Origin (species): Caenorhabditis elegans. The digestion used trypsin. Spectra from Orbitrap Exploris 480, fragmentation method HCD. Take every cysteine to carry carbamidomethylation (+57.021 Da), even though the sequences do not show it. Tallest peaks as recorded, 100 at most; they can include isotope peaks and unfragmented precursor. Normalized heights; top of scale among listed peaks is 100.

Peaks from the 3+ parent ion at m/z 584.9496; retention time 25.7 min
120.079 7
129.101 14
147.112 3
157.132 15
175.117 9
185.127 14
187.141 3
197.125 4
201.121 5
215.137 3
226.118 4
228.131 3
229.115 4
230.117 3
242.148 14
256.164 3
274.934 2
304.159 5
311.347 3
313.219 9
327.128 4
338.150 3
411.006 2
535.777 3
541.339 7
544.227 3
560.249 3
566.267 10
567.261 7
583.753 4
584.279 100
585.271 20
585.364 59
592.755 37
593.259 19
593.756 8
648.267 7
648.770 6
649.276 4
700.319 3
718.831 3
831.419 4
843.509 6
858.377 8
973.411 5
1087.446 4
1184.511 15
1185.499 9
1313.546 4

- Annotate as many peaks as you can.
  a(2) (157.132), y(1) (175.117), b(2) (185.127), int(VE-CO) (201.121), int(AGV) (228.131), int(VE) (229.115), b(3) (242.148), int(GVV) (256.164), int(PND) (327.128), y(9)++ (544.227), y(10)++ (592.755), y(10)++ 13C (593.259), y(10)++ 13C2 (593.756), y(11)-H2O++ (648.267), y(11)-H2O++ 13C (648.770), y(11)-H2O++ 13C2 (649.276), y(5) (700.319), y(7) (858.377), y(8) (973.411), y(9) (1087.446), y(10) (1184.511), y(11) (1313.546)

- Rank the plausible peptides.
  LAGVVEPNDGTCHLDR (very strong)

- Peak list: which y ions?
  y1, y5, y7, y8, y9, y10 and y11.

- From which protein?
  Integrin beta pat-3 (pat-3, Q27874), residues 298 to 313.

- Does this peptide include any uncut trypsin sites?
  There are none.